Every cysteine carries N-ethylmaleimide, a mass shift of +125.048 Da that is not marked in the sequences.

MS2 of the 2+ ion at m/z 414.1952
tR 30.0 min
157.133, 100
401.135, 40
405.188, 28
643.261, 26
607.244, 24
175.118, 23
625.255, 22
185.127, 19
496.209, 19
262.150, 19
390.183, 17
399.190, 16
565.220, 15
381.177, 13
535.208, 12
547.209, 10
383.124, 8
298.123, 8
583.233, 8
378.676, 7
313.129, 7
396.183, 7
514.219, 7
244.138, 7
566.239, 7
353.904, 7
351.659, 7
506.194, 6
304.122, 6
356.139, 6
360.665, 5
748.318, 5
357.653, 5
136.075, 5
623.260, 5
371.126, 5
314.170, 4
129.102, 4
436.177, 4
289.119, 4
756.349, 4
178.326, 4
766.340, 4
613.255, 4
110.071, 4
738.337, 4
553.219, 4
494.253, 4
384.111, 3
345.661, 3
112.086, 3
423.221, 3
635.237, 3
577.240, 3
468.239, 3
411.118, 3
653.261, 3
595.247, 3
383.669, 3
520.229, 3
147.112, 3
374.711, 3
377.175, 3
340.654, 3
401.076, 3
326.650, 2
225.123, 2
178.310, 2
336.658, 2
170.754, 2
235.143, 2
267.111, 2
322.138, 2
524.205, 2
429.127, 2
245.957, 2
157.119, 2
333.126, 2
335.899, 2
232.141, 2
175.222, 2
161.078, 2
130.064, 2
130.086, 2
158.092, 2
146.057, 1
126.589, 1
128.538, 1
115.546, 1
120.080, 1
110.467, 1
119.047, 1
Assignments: y1 +R at 175.118 | y2 +S at 262.150 | y3 +D(+23.96) at 401.135 | y4 +L at 514.219 | y5 +E at 643.261 | y5++ at 322.138 | y6 +I at 756.349 | y6++ at 378.676 | b2 +AI at 185.127 | b3 +E at 314.170 | b5 +LD(+23.96) at 566.239 | y1-NH3 at 158.092 | y2-H2O at 244.138 | y3-H2O at 383.124 | y3-NH3 at 384.111 | y4-H2O at 496.209 | y5-H2O at 625.255 | y5-H2O++ at 313.129 | y6-H2O at 738.337 | a2 at 157.133 | prec-H2O++ at 405.188 | imm R-NH3 at 112.086
Proposed peptide: AIELDSR, carrying an aluminium ion in place of three protons (+23.958 Da) at an undetermined site - 90%

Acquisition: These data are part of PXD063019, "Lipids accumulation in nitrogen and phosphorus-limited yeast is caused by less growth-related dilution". Organisms in this study: Yarrowia lipolytica and Rhodotorula toruloides. Conditions of this sample: strain: IFO0880; material: cells; method: label-free data-dependent acquisition, Orbitrap Fusion Lumos. Digested with trypsin. For these spectra the fragmentation method was HCD.